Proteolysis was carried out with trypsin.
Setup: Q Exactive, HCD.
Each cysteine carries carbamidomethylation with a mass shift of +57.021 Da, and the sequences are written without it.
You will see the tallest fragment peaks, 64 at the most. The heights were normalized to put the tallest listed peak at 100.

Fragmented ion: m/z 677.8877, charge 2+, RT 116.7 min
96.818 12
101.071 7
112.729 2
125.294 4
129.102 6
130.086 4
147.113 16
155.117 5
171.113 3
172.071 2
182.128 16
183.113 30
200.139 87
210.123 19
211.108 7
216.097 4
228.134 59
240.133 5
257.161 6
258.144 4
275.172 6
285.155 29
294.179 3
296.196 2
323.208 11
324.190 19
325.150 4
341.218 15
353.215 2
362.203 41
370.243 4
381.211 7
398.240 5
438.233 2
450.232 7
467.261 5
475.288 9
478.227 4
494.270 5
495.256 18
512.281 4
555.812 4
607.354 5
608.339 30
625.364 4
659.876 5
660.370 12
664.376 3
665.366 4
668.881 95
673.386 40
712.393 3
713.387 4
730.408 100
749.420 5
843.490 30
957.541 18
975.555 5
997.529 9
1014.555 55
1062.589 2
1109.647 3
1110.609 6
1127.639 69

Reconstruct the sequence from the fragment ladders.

Since the precursor at m/z 677.8877 has charge 2+, its neutral mass is 1353.761 Da.

y series, reading in from the C-terminus, initial value water plus a proton (19.018):
y1 147.113: +128.095 = K
y2 275.172: +128.059 = Q
y3 362.203: +87.031 = S
y4 475.288: +113.085 = L/I
y6 673.386: +198.098 = a gap consistent with P + T
y7 730.408: +57.022 = G
y8 843.490: +113.082 = L/I
y9 957.541: +114.051 = N
y10 1014.555: +57.014 = G
y11 1127.639: +113.084 = L/I
MH+ exceeds the last y ion by 227.13, corresponding to a gap consistent with A + R, or L/I + N, or Q + V

Here is the b series, read from the N-terminus and starting from a proton (1.007):
b2 228.134: +227.127 = a gap consistent with A + R, or L/I + N, or Q + V
b3 341.218: +113.084 = L/I
b4 398.240: +57.022 = G
b5 512.281: +114.041 = N
b6 625.364: +113.083 = L/I

That gives {227.127}LGNLG{198.098}LSQK; these steps do not settle the rest. Read L as L or I.

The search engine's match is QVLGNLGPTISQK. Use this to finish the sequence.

The gap of 227.127 is QV, calculated 227.127.
The gap of 198.098 is PT, calculated 198.100.
Total: 1353.762 Da calculated, 1353.761 Da from the precursor.

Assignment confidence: confident
Fragment matches: y7+ = 730.408; precursor-H2O++ = 668.881; a2+ = 200.139; y11+ = 1127.639; b2+ = 228.134; y10+ = 1014.555; y3+ = 362.203; y6+ = 673.386; y8+ = 843.490; b6-NH3+ = 608.339; LGN internal = 285.155; b2-H2O+ = 210.123; b3-NH3+ = 324.190; y9+ = 957.541; b5-NH3+ = 495.256; y1+ = 147.113; b3+ = 341.218; b3-H2O+ = 323.208; y4+ = 475.288; y10-NH3+ = 997.529; a1+ = 101.071; b2-NH3+ = 211.108; b4-NH3+ = 381.211; y1-H2O+ = 129.102; y2+ = 275.172; y11-NH3+ = 1110.609; y2-H2O+ = 257.161; b5-H2O+ = 494.270; b10-H2O+ = 975.555; b4+ = 398.240; b6-H2O+ = 607.354; a4+ = 370.243; b6+ = 625.364; y2-NH3+ = 258.144; SQ internal = 216.097; y11-NH3++ = 555.812; b5+ = 512.281; y7-NH3+ = 713.387; y1-NH3+ = 130.086; b7-NH3+ = 665.366; b7-H2O+ = 664.376; y7-H2O+ = 712.393; LG internal = 171.113; b11-H2O+ = 1062.589; GN internal = 172.071